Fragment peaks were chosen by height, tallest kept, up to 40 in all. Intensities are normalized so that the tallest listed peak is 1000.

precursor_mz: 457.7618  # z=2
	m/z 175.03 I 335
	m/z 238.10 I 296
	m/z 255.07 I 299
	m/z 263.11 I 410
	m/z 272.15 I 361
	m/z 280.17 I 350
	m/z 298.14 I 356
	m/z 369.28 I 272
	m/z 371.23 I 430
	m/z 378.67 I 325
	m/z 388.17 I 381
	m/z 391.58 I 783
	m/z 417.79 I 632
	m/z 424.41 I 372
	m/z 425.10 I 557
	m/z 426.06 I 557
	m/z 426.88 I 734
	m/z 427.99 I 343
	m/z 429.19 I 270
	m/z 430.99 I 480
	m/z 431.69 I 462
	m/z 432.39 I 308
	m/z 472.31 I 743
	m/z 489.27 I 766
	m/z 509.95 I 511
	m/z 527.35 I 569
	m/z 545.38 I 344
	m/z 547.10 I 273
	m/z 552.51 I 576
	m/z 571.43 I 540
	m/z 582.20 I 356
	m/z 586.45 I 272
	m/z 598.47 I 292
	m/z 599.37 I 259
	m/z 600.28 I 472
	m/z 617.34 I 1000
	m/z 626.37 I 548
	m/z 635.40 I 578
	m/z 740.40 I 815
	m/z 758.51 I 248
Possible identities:
1) (+27.99)-IRQTVNR	85%
Modifications: formylation on the N-terminus
Chemical formula: C37H67N15O12
Calculated monoisotopic mass: 913.5094 Da
Matched intensity: 28%
Cleavages seen: 5 of 6
Neutral mass: 913.509 Da
Matched peaks: 175.03 y1, 280.17 b2-H2O, 298.14 b2, 388.17 y3, 489.27 y4, 527.35 b4, 617.34 y5, 626.37 b5, 740.40 b6

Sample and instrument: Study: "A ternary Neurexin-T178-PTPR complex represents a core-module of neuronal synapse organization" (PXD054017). The study's record names Mus musculus and Rattus norvegicus. Protease used: trypsin. The fragment scans are low resolution (about ±0.5 m/z).